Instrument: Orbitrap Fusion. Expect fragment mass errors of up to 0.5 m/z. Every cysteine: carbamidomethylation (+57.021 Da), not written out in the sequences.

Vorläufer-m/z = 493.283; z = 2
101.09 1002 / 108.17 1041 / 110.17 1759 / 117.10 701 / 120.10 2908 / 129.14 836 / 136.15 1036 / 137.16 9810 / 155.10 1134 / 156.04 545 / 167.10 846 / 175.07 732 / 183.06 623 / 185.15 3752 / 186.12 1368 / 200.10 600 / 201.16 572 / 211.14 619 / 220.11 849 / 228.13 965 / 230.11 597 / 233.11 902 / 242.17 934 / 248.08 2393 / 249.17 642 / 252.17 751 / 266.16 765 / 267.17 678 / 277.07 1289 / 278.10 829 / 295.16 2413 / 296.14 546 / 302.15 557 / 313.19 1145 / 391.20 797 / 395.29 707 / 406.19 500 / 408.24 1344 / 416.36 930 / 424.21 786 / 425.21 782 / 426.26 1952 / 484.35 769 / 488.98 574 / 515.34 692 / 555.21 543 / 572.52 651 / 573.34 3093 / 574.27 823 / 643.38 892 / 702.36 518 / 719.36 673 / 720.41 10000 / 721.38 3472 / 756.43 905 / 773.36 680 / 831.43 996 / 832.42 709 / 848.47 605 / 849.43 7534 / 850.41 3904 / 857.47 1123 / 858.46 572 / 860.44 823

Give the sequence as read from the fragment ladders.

Precursor m/z 493.283 at 2+ works out to 984.551 Da neutral mass.

The y ladder begins at 19.018 (water plus a proton) and is read from the C-terminus:
y 185.15: +166.13 = an open gap
y 313.19: +128.04 = K/Q
y 426.26: +113.07 = L/I
y 573.34: +147.08 = F
y 720.41: +147.07 = F
y 849.43: +129.02 = E
Difference between MH+ and the last y ion: 136.13 = an open gap

Sequence with mass gaps: <136.13>EFFL(K/Q)<166.13>. L stands for leucine or isoleucine, which have the same mass.

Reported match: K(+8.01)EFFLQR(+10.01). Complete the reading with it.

136.13 Da is K(+8.01), whose residues add up to 136.109.
166.13 Da is R(+10.01), whose residues add up to 166.109.
Calculated mass 984.551 Da; observed 984.551 Da.

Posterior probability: 0.99
Explained peaks: y5 (720.41), y6 (849.43), y6 isotope (850.41), y1 (185.15), y5 isotope (721.38), y4 (573.34), immonium F (120.10), y2-H2O (295.16), b2-H2O (248.08), y3 (426.26), y3-H2O (408.24), y2 (313.19), y6-H2O (831.43), y6-H2O 2+ (416.36), y1-H2O (167.10), y4 isotope (574.27), precursor-H2O 2+ (484.35), b2 (266.16), b3-H2O (395.29), y5-H2O (702.36)